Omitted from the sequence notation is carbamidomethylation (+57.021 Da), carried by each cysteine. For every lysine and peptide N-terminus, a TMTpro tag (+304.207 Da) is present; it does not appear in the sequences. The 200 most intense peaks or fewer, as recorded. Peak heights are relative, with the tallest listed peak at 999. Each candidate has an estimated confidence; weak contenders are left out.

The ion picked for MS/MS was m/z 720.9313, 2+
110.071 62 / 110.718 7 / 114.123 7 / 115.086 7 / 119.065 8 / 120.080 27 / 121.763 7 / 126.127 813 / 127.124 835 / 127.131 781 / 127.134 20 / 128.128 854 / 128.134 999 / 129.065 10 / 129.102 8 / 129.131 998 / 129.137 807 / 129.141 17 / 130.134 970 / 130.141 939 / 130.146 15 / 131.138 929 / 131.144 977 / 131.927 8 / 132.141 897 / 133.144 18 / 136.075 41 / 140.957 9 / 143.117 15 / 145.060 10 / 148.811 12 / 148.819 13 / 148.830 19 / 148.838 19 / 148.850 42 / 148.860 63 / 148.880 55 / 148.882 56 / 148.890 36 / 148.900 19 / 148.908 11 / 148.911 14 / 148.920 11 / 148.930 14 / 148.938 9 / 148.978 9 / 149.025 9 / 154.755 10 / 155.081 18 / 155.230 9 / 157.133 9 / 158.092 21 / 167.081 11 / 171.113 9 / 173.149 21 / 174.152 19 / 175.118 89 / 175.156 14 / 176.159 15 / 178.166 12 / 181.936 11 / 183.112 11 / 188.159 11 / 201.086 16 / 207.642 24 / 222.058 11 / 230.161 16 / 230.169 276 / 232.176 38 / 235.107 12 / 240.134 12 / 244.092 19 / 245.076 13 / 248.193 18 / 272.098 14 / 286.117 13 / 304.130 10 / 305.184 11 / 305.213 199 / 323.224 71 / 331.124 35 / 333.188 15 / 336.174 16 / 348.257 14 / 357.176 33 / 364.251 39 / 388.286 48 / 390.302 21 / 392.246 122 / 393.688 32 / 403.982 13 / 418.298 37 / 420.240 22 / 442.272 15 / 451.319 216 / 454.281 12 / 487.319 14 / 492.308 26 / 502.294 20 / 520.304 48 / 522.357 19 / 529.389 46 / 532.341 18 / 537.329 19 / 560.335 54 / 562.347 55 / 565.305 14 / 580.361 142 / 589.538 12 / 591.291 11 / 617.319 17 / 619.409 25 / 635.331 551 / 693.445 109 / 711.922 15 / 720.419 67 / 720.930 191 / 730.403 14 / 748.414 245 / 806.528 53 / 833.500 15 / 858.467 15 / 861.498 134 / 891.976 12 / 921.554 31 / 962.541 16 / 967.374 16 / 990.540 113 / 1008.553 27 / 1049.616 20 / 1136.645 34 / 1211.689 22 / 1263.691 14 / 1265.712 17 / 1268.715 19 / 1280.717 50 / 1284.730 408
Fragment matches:
m/z 451.319: y1 +K
m/z 580.361: y2 +E
m/z 693.445: y3 +I
m/z 806.528: y4 +I
m/z 921.554: y5 +D
m/z 1049.616: y6 +Q
m/z 392.246: b1 +S
m/z 520.304: b2 +Q
m/z 635.331: b3 +D
m/z 748.414: b4 +I
m/z 861.498: b5 +I
m/z 990.540: b6 +E
m/z 562.347: y2-H2O
m/z 502.294: b2-H2O
m/z 617.319: b3-H2O
m/z 730.403: b4-H2O
m/z 364.251: a1
m/z 492.308: a2
m/z 720.419: a4
m/z 833.500: a5
m/z 962.541: a6
m/z 711.922: prec-H2O^2+
m/z 720.930: prec^2+
m/z 244.092: int. QD
m/z 357.176: int. QDI
m/z 305.213: tag ion
m/z 126.127: reporter
m/z 127.124: reporter
m/z 127.131: reporter
m/z 127.134: reporter
m/z 128.128: reporter
m/z 128.134: reporter
m/z 129.131: reporter
m/z 129.137: reporter
m/z 129.141: reporter
m/z 130.134: reporter
m/z 130.141: reporter
m/z 130.146: reporter
m/z 131.138: reporter
m/z 131.144: reporter
m/z 132.141: reporter
m/z 133.144: reporter
Best match: SQDIIEK
P(correct): 0.99
Modified residues: only the fixed ones
Elemental formula: C51[13C]14H111N11[15N]4O20
Taxon: Mus musculus
Precursor neutral mass: 1439.848 Da
Residues the ladder does not order: none

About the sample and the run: Biological source: Mus musculus. Experimental condition: material: chondrocytes; extract: total protein (unenriched); fraction: 11. For digestion, trypsin was used. The measurements were made on Orbitrap Fusion Lumos.